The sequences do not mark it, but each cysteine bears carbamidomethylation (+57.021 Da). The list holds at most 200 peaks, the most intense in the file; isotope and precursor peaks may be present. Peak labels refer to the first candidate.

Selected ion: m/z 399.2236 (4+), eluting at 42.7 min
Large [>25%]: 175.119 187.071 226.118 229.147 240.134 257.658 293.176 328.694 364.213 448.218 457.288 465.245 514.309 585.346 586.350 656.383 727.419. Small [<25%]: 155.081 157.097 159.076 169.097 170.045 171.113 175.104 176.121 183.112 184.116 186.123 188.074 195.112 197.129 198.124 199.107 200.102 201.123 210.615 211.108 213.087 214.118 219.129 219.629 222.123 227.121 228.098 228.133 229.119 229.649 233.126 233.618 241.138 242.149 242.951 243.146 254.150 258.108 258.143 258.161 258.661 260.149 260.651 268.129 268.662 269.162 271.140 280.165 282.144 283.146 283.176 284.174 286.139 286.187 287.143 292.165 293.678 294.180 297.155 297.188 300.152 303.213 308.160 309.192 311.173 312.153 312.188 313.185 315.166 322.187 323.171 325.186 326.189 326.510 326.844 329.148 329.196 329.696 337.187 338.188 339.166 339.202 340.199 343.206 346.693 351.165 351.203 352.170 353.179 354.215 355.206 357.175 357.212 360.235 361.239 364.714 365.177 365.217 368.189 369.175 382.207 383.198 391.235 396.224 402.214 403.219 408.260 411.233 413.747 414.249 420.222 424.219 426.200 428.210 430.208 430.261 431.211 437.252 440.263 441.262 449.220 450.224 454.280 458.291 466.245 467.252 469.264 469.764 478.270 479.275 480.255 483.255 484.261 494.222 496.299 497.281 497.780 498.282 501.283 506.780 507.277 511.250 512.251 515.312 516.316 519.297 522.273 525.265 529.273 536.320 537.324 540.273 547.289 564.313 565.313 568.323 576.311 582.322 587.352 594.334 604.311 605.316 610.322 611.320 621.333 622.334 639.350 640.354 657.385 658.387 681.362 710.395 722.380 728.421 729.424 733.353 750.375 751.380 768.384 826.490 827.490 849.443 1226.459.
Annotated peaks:
m/z 175.119: y1
m/z 303.213: y2
m/z 360.235: y3
m/z 457.288: y4
m/z 229.147: y4^2
m/z 514.309: y5
m/z 257.658: y5^2
m/z 585.346: y6
m/z 293.176: y6^2
m/z 656.383: y7
m/z 328.694: y7^2
m/z 727.419: y8
m/z 364.213: y8^2
m/z 243.146: y8^3
m/z 826.490: y9
m/z 413.747: y9^2
m/z 478.270: y10^2
m/z 506.780: y11^2
m/z 258.143: b2
m/z 483.255: b4
m/z 582.322: b5
m/z 639.350: b6
m/z 768.384: b7
m/z 286.187: y2-17
m/z 343.206: y3-17
m/z 440.263: y4-17
m/z 497.281: y5-17
m/z 568.323: y6-17
m/z 469.264: y10-18^2
m/z 240.134: b2-18
m/z 337.187: b3-18
m/z 169.097: b3-18^2
m/z 465.245: b4-18
m/z 233.126: b4-18^2
m/z 233.618: b4-17^2
m/z 564.313: b5-18
m/z 621.333: b6-18
m/z 311.173: b6-18^2
m/z 750.375: b7-18
m/z 849.443: b8-18
m/z 155.081: int. GP
m/z 157.097: int. VG
m/z 159.076: int. GE-28
m/z 171.113: int. VA
m/z 186.123: int. GK
m/z 187.071: int. GE
m/z 198.124: int. PQ-28
m/z 200.102: int. AAG
m/z 201.123: int. EV-28
m/z 211.108: int. EV-18
m/z 214.118: int. AAA
m/z 226.118: int. PQ
m/z 228.133: int. QV
m/z 229.119: int. EV
m/z 242.149: int. VAA
m/z 268.129: int. VGE-18
m/z 271.140: int. AAAG
m/z 282.144: int. EVA-18
m/z 283.176: int. PGK
m/z 286.139: int. VGE
m/z 297.155: int. AAGP
m/z 300.152: int. EVA
m/z 313.185: int. VAAA
m/z 325.186: int. PQV
m/z 340.199: int. GPGK
m/z 354.215: int. KPQ
m/z 357.175: int. GEVA
m/z 382.207: int. PQVG
m/z 511.250: int. PQVGE
m/z 610.322: int. PQVGEV
m/z 176.121: y1 13C
m/z 188.074: int. GE 13C
m/z 227.121: int. PQ 13C
m/z 229.649: y4^2 13C
m/z 241.138: b2-18 13C
m/z 258.161: y5^2 13C
m/z 258.661: y5^2 13C2
m/z 283.146: int. EVA-18 13C
m/z 287.143: int. VGE 13C
m/z 293.678: y6^2 13C
m/z 294.180: y6^2 13C2
m/z 326.189: int. PQV 13C
m/z 329.196: y7^2 13C
m/z 329.696: y7^2 13C2
m/z 338.188: b3-18 13C
m/z 361.239: y3 13C
m/z 364.714: y8^2 13C
m/z 365.217: y8^2 13C2
m/z 414.249: y9^2 13C
m/z 441.262: y4-17 13C
m/z 458.291: y4 13C
m/z 466.245: b4-18 13C
m/z 467.252: b4-18 13C2
m/z 469.764: y10-18^2 13C
m/z 484.261: b4 13C
m/z 498.282: y5-17 13C
m/z 507.277: y11^2 13C
m/z 512.251: int. PQVGE 13C
m/z 515.312: y5 13C
m/z 516.316: y5 13C2
m/z 565.313: b5-18 13C
m/z 586.350: y6 13C
m/z 587.352: y6 13C2
m/z 611.320: int. PQVGEV 13C
m/z 622.334: b6-18 13C
m/z 640.354: b6 13C
m/z 657.385: y7 13C
m/z 658.387: y7 13C2
m/z 728.421: y8 13C
m/z 729.424: y8 13C2
m/z 751.380: b7-18 13C
m/z 827.490: y9 13C
ID: EKPQVGEVAAAGPGKR
Assignment confidence: 99%
Chemical formula: C68H116N22O22 | Monoisotopic mass: 1592.8635 Da | Precursor error: +1.2 ppm | Backbone bonds with an ion: 13 of 15 | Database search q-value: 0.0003 | Residues the ladder does not order: E1-K2, P3-Q4

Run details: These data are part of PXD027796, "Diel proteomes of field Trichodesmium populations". Sample details: organism: Trichodesmium; material: colonies of mixed morphology; setting: open ocean surface, subtropical Atlantic; extract: SDS protein extract, tryptic digest. Digestion: trypsin. The measurements were made on Q Exactive HF.